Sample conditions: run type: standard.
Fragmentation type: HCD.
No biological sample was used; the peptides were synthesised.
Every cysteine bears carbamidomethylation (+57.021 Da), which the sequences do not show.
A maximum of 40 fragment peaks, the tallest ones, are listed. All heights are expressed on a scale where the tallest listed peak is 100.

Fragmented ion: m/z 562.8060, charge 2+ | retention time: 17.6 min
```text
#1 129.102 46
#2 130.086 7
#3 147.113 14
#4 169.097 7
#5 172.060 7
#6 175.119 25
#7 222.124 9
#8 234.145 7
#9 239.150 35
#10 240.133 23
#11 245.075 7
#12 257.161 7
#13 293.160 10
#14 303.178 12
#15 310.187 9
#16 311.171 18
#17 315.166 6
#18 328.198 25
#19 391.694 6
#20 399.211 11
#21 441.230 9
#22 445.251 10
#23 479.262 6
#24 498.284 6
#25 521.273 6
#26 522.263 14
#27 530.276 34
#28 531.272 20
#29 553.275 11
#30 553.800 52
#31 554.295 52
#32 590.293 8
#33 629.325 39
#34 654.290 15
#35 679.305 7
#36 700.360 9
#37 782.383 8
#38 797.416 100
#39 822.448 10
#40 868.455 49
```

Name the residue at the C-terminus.
Arginine [R].

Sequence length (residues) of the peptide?
A total of 10 residues.

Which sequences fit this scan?
QKAPAPELDR
Match probability: 99%

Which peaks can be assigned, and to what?
mz,ion
175.119,y1
629.325,y5
315.166,y5²⁺
700.360,y6
797.416,y7
399.211,y7²⁺
868.455,y8
257.161,b2
328.198,b3
239.150,b2-H2O
240.133,b2-NH3
310.187,b3-H2O
311.171,b3-NH3
479.262,b5-NH3
553.800,prec-H2O²⁺
554.295,prec-NH3²⁺
169.097,int AP

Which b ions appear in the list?
b2 and b3.

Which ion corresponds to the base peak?
You are looking at y7 at m/z 797.416, which corresponds to the last 7 residues (PAPELDR), charge 1+.